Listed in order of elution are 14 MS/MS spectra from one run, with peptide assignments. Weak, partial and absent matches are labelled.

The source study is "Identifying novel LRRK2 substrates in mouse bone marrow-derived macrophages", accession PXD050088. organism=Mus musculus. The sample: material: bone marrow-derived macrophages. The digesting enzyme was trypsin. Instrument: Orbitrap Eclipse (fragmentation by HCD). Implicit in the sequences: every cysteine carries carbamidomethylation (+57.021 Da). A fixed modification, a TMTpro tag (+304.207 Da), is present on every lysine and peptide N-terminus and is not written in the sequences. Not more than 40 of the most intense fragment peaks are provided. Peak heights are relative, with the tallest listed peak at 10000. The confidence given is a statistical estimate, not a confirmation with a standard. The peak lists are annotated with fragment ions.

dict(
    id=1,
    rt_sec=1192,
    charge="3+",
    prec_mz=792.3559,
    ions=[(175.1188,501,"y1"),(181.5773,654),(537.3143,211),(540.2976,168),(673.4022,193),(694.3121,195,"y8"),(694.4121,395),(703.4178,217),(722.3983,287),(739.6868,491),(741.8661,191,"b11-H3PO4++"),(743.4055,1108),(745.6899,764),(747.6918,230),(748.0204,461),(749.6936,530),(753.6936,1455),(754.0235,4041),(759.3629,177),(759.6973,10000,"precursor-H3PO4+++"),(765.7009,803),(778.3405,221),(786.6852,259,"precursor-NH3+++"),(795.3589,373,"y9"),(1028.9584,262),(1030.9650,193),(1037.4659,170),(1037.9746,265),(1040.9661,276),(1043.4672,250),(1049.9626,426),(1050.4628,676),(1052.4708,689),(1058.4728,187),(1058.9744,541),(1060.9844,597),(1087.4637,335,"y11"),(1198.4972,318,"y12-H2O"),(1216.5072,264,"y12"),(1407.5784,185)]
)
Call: SSSRGGS[Phospho]REYETGGGSSSSR
Chance of being right: 70%
Also possible: S[Phospho]SSRGGSREYETGGGSSSSR, probability 10%
Too few site-determining ions to place the modification firmly.

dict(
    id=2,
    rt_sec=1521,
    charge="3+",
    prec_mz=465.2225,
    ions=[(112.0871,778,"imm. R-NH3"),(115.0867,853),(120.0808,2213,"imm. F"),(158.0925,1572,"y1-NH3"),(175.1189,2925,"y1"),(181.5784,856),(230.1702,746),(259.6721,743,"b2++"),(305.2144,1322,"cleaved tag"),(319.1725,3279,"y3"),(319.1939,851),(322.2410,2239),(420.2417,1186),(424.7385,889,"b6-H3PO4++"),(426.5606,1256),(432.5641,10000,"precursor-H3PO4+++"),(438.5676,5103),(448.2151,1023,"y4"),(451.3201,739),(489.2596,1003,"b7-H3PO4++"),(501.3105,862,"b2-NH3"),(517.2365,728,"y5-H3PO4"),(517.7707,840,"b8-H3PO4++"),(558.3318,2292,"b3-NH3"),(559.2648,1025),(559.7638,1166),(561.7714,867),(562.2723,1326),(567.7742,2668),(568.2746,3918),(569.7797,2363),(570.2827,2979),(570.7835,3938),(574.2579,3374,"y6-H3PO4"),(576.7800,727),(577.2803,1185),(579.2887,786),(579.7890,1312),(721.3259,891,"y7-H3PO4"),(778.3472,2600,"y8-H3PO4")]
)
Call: GRGFGS[Phospho]EGSR
Chance of being right: 99%
Mods: phosphorylation on S6
Source protein: Isoform 2 of RNA-binding protein 8A (Rbm8a, Q9CWZ3-2)
Stretches of unproven order: G1-R2, G3-S6, G8-S9

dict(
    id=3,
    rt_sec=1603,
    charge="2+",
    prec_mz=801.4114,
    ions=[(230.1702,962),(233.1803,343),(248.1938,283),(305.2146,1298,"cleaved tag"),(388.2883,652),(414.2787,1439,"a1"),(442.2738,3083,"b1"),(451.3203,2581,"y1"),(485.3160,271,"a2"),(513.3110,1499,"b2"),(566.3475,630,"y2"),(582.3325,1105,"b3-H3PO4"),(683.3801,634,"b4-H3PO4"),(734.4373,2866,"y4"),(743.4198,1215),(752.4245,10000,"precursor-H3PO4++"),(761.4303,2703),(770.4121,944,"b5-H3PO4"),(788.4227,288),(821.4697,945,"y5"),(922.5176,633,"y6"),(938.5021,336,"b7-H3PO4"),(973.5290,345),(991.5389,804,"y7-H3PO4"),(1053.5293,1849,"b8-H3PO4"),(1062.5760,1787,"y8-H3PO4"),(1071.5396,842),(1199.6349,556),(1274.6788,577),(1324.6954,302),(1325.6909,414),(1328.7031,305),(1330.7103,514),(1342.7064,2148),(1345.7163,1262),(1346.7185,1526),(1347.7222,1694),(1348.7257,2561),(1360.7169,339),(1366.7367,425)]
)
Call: HAS[Phospho]TSPADK
Chance of being right: 95%
Mods: phosphorylation on S3
Source protein: E3 ubiquitin-protein ligase UBR4 (Ubr4, A2AN08)
Stretches of unproven order: P6-A7

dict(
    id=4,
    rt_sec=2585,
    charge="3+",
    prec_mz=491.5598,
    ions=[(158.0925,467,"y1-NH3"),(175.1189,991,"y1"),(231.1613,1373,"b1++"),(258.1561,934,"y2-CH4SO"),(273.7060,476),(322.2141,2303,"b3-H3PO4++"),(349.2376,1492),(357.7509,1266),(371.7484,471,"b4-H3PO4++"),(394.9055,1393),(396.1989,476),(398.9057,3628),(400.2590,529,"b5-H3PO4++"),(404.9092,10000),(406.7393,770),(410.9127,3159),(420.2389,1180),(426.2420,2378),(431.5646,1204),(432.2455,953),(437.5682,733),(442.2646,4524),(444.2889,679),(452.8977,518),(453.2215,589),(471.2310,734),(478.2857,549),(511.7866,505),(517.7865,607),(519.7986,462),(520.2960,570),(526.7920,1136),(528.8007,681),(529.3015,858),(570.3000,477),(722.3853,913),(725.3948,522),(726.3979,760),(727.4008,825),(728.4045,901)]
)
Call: RLS[Phospho]VGS[Phospho]SM[Oxidation]R
Chance of being right: 55%
Also possible: RLS[Phospho]VGSS[Phospho]M[Oxidation]R, probability 35%
Too few site-determining ions to place the modification firmly.
Source protein: Large neutral amino acids transporter small subunit 4 (Slc43a2, Q8CGA3)

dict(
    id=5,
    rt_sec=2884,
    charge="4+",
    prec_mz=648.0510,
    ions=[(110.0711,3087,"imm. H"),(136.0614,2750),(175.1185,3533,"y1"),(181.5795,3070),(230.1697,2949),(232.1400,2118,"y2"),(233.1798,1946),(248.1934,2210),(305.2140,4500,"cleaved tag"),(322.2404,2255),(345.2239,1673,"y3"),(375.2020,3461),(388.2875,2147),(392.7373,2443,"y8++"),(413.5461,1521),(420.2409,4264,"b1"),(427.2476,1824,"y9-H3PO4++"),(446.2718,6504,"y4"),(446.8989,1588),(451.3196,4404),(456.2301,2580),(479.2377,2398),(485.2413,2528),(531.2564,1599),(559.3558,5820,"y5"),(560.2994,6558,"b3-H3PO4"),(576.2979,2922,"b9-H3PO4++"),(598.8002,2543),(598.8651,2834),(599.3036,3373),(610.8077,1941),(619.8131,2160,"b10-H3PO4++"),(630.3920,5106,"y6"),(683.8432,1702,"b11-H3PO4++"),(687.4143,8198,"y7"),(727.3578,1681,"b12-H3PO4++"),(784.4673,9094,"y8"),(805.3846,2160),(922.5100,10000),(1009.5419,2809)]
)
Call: DAS[Phospho]PGRGSHSQSSS[Phospho]PGALTLGR
Chance of being right: 90%
Mods: phosphorylation on S3 and phosphorylation on S14
Source protein: Synapsin-1 (Syn1, O88935)
Stretches of unproven order: A2-S14

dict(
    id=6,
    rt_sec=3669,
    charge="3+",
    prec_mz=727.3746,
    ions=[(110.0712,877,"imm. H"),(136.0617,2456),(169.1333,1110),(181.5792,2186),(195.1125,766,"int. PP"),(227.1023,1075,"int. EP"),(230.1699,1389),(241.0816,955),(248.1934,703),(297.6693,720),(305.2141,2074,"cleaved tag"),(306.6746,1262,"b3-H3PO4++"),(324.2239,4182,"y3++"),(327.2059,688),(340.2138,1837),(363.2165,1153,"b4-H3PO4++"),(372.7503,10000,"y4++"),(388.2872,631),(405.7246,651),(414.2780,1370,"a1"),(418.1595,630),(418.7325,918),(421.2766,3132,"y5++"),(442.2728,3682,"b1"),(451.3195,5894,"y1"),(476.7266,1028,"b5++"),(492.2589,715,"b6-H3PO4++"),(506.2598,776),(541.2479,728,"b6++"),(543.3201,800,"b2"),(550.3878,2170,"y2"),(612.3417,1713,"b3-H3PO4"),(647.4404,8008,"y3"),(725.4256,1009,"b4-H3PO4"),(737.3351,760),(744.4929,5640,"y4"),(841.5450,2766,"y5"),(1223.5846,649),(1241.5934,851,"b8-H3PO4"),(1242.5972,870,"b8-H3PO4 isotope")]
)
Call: HTS[Phospho]LEEEEPPPVK
Chance of being right: 98%
Mods: phosphorylation on S3
Source protein: Histone-lysine N-methyltransferase NSD3 (Nsd3, Q6P2L6)
Stretches of unproven order: S3-E5

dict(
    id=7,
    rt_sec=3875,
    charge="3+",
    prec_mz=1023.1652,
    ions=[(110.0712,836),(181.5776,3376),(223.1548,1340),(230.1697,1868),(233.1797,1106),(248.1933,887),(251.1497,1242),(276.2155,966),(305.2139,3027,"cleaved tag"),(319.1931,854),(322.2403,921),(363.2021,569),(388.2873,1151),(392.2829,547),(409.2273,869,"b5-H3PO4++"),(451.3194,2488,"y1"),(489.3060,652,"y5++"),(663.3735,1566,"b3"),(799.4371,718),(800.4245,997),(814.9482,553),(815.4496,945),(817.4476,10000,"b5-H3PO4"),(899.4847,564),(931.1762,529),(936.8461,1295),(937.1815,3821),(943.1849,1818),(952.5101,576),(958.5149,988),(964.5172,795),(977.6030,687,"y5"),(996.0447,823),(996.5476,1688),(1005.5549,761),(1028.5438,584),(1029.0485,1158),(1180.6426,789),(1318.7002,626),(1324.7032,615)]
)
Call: SRDAT[Phospho]PPVS[Phospho]PINM[Oxidation]EDQERIK
Chance of being right: 60%

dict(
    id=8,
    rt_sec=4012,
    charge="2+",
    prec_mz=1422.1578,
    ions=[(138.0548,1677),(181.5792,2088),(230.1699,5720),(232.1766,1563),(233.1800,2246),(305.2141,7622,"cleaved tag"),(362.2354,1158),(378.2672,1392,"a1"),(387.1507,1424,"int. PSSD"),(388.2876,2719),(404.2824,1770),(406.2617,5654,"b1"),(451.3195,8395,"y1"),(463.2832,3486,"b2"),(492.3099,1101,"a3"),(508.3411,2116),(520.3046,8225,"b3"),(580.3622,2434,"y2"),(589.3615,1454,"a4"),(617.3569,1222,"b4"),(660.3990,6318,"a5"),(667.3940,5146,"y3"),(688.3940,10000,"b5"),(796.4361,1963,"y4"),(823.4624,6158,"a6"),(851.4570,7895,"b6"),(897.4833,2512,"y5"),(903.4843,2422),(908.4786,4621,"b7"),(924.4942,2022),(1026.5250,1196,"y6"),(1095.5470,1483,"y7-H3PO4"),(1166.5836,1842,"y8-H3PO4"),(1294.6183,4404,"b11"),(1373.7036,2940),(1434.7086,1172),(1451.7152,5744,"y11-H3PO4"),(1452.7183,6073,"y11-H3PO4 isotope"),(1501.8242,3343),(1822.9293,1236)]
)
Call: TGGPAYGPSSDPSTAS[Phospho]ETESEK
Chance of being right: 98%
Mods: phosphorylation on S16
Source protein: RNA-binding protein FXR2 (Fxr2, Q9WVR4)
Stretches of unproven order: P8-D11, P12-S16

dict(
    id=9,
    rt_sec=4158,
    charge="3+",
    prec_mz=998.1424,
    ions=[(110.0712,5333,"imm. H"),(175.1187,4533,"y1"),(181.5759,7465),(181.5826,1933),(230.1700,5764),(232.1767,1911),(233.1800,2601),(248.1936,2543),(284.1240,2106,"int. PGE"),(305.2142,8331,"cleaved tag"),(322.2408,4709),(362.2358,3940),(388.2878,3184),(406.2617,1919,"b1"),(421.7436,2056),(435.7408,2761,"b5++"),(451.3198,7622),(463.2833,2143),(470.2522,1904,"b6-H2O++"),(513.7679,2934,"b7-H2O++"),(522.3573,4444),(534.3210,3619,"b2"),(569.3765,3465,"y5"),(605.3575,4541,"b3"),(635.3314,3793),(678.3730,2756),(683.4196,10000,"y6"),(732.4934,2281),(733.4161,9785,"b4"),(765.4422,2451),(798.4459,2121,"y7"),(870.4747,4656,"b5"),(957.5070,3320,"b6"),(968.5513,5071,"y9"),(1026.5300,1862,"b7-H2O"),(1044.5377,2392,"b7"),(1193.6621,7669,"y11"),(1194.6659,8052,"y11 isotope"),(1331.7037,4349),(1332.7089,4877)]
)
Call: TQAQHSSPGEM[Oxidation]ASS[Phospho]PQGLDNPALLR
Chance of being right: 50%
Also possible: TQAQHSS[Phospho]PGEM[Oxidation]ASSPQGLDNPALLR, probability 35%; TQAQHSSPGEM[Oxidation]AS[Phospho]SPQGLDNPALLR, probability 10%
Too few site-determining ions to place the modification firmly.
Source protein: Protein DDI1 homolog 2 (Ddi2, A2ADY9)

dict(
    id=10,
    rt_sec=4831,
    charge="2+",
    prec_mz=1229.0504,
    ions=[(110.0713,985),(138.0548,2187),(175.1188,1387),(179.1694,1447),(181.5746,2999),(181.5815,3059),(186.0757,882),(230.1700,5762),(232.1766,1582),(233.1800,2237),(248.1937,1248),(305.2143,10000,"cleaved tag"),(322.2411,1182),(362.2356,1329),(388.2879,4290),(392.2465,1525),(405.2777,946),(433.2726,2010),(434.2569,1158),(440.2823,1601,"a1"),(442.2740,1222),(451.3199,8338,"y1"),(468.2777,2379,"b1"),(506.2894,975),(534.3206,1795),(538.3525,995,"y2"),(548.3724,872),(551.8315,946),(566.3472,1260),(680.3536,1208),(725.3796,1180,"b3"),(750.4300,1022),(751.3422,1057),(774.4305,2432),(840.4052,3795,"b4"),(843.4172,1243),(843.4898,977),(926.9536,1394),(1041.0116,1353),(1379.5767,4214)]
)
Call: YQEDPEDS[Phospho]YFSSSSK
Chance of being right: 35%
Also possible: YQEDPEDSYFS[Phospho]SSSK, probability 20%; YQEDPEDSYFSS[Phospho]SSK, probability 20%; YQEDPEDSYFSSS[Phospho]SK, probability 10%
Too few site-determining ions to place the modification firmly.

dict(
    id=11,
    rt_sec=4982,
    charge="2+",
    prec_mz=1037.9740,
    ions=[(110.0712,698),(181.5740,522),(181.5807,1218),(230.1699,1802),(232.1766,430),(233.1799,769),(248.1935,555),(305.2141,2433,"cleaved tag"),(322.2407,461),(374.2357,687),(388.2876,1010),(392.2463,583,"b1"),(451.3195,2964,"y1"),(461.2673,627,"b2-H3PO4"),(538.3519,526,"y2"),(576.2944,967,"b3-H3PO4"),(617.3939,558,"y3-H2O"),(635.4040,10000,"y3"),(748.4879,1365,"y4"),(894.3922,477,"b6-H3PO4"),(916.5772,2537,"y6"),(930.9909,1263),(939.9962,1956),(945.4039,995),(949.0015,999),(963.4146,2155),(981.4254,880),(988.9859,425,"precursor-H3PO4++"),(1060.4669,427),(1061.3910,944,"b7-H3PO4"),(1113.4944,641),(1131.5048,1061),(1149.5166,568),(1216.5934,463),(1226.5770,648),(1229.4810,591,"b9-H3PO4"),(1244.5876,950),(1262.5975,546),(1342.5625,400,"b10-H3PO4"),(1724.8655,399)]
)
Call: SS[Phospho]DTCGS[Phospho]PALPSK
Chance of being right: 85%
Also possible: S[Phospho]SDTCGS[Phospho]PALPSK, probability 10%; SSDT[Phospho]CGS[Phospho]PALPSK, probability 5%
Too few site-determining ions to place the modification firmly.
Mods: phosphorylation on S2 and phosphorylation on S7
Source protein: Amyloid beta A4 precursor protein-binding family B member 1-interacting protein (Apbb1ip, Q8R5A3)
Stretches of unproven order: S2-S7, P8-A9

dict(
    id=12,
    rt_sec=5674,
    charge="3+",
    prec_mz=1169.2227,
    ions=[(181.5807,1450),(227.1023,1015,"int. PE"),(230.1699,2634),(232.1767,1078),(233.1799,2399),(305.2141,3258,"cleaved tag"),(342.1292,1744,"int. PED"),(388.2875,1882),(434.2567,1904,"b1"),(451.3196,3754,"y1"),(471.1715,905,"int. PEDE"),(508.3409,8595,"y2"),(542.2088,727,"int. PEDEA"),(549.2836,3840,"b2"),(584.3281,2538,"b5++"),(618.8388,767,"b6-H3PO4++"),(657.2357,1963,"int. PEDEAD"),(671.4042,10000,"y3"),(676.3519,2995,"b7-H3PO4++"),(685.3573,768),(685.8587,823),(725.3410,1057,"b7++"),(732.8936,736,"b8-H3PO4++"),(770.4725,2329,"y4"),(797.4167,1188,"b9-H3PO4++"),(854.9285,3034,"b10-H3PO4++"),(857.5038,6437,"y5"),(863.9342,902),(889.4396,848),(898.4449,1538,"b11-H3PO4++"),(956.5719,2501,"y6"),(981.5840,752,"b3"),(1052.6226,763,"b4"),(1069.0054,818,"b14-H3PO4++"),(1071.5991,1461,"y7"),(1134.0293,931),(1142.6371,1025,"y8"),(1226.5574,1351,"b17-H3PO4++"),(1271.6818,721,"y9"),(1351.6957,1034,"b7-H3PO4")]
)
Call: EDKADS[Phospho]DLEDSPEDEADVSVYGK
Chance of being right: 99%
Mods: phosphorylation on S6
Source protein: Kinesin-like protein KIF20A (Kif20a, P97329)
Stretches of unproven order: S6-D7, L8-D14

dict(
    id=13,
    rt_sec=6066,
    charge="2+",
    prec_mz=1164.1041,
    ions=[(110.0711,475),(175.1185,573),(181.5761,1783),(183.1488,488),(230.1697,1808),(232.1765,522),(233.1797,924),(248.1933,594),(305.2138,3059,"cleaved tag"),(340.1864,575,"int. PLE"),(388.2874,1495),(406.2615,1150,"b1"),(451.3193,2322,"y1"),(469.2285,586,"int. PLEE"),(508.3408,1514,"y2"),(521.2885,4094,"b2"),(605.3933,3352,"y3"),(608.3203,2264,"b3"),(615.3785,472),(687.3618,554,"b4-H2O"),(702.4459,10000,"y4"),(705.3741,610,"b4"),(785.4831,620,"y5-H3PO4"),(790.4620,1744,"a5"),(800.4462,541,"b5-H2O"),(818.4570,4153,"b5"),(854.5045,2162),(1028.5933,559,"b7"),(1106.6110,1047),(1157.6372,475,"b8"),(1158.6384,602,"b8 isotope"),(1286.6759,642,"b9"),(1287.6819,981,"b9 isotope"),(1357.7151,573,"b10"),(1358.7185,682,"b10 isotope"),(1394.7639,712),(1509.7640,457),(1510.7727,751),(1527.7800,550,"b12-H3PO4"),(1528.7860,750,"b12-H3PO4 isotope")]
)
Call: TDSPLPLEEAST[Phospho]PPGK
Chance of being right: 95%
Also possible: TDSPLPLEEAS[Phospho]TPPGK, probability 5%
Too few site-determining ions to place the modification firmly.
Mods: phosphorylation on T12
Source protein: Transmembrane protein 115 (Tmem115, Q9WUH1)
Stretches of unproven order: P6-L7, S11-T12

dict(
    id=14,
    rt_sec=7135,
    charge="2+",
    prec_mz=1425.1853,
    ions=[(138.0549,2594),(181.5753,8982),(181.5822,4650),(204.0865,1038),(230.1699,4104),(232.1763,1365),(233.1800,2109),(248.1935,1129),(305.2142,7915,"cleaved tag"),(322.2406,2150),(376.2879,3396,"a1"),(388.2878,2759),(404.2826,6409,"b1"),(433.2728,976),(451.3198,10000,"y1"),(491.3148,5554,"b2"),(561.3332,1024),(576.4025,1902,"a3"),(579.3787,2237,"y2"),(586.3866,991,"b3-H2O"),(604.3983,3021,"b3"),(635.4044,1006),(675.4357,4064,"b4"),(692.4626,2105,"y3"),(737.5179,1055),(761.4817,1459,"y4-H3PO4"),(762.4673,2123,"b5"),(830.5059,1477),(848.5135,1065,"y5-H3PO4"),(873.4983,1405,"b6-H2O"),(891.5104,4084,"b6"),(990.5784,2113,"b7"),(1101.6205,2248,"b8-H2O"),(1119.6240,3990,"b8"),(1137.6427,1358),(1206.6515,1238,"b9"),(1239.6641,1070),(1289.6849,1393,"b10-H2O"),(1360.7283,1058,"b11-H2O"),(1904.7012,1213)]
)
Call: VSIASEVESTASS[Phospho]PSSSS[Phospho]LQK
Chance of being right: 35%
Also possible: VSIASEVESTAS[Phospho]S[Phospho]PSSSSLQK, probability 15%; VSIASEVESTAS[Phospho]SPSSSS[Phospho]LQK, probability 10%; VSIASEVESTASSPSS[Phospho]SS[Phospho]LQK, probability 10%
Too few site-determining ions to place the modification firmly.